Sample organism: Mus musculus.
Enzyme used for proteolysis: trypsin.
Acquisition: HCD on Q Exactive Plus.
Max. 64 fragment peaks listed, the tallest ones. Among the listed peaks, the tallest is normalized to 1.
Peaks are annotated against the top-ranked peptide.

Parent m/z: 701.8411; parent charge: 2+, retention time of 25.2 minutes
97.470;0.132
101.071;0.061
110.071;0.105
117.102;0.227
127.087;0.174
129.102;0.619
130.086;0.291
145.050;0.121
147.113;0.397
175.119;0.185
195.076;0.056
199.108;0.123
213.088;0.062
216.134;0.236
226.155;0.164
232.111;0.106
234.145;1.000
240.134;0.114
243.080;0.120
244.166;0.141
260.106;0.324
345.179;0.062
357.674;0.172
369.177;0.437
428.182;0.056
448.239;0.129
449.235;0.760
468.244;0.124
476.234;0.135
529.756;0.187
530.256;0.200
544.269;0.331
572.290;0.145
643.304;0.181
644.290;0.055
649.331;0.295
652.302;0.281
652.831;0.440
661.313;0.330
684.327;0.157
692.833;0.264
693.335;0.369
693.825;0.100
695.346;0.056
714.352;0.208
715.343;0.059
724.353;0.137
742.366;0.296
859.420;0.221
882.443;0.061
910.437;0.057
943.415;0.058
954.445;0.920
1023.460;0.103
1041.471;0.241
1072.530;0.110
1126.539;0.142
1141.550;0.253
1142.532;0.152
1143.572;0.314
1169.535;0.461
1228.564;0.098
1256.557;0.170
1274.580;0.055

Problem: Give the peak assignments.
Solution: imm(Q) at 101.071, y1-H2O at 129.102, y1-NH3 at 130.086, y1 at 147.113, int PT at 199.108, int PD at 213.088, y2-H2O at 216.134, a2 at 232.111, y2 at 234.145, b2 at 260.106, y3-NH3 at 345.179, y4 at 449.235, b5 at 544.269, y11 2+ at 572.290, y6-H2O at 643.304, y6-NH3 at 644.290, y12 2+ at 652.302, y6 at 661.313, precursor-H2O 2+ at 692.833, precursor-H2O 2+ iso1 at 693.335, b7-H2O at 724.353, b7 at 742.366, y8 at 859.420, b9 at 954.445, b10-H2O at 1023.460, b10 at 1041.471, y10 at 1072.530, y11-NH3 at 1126.539, y11 at 1143.572, b11 at 1169.535, a12 at 1228.564, b12 at 1256.557

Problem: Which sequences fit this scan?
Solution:
  VC(cam)AGRPTPDSQSK | near certain, 99%

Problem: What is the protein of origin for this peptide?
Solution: Synaptojanin-1 (Synj1, Q8CHC4), residues 1211 to 1223.

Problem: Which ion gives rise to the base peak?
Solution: The peak at m/z 234.145 comes from y2, that is, the last 2 residues (SK), charge 1+.

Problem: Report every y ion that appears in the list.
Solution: y1, y2, y4, y6, y8, y10, y11 and y12.

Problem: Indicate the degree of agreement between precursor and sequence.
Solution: We calculate m/z 701.8408, so the error is +0.4 ppm.